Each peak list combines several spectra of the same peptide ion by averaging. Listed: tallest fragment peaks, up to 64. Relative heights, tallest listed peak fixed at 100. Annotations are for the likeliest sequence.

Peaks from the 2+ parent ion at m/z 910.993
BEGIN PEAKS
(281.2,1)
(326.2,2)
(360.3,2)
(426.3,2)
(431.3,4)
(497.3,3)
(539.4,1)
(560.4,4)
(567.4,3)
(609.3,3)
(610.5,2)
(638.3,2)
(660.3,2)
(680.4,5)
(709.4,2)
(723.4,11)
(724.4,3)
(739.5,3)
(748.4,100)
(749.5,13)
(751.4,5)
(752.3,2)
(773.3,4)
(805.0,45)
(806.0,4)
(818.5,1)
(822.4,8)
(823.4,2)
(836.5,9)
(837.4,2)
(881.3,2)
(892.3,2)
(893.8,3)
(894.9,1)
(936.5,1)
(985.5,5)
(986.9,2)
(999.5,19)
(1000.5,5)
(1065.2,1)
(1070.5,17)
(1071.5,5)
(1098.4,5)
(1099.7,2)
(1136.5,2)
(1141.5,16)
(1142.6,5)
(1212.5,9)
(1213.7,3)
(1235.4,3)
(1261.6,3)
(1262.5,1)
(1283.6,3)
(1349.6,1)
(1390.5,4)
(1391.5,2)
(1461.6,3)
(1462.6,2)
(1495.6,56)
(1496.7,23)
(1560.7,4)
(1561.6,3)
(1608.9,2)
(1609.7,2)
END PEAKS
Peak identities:
431.3,y4
560.4,y5 +E
723.4,y6 +Y
836.5,y7 +I
999.5,y8 +Y
1070.5,y9 +A
1141.5,y10 +A
1212.5,y11 +A
1283.6,y12 +A
1495.6,y14 +PD
748.4,y14 2+
1608.9,y15 +I
805.0,y15 2+
609.3,b6
680.4,b7 +A
751.4,b8 +A
822.4,b9 +A
985.5,b10 +Y
1098.4,b11 +I
1261.6,b12 +Y
1390.5,b13 +E
1461.6,b14 +A
1560.7,b15 +V
739.5,y14-H2O 2+
724.4,y6 isotope
752.3,b8 isotope
823.4,b9 isotope
837.4,y7 isotope
1000.5,y8 isotope
1071.5,y9 isotope
1142.6,y10 isotope
1213.7,y11 isotope
1262.5,b12 isotope
1391.5,b13 isotope
1462.6,b14 isotope
1496.7,y14 isotope
1561.6,b15 isotope
Candidate: LVIPDAAAAYIYEAVNK
Estimated confidence: 99%
PTMs: none | Molecular formula: C85H133N19O25 | Share of listed intensity explained: 86% | Source protein: Apovitellenin-1 (P02659) | Protein positions: 36-52 | Protein's organism: Gallus gallus | Stretches of unproven order: L1-V2, P4-D5, N16-K17

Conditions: The specimen is from Gallus gallus. Fragmented using CID. Fragment masses are of low resolution, good to about 0.5 m/z.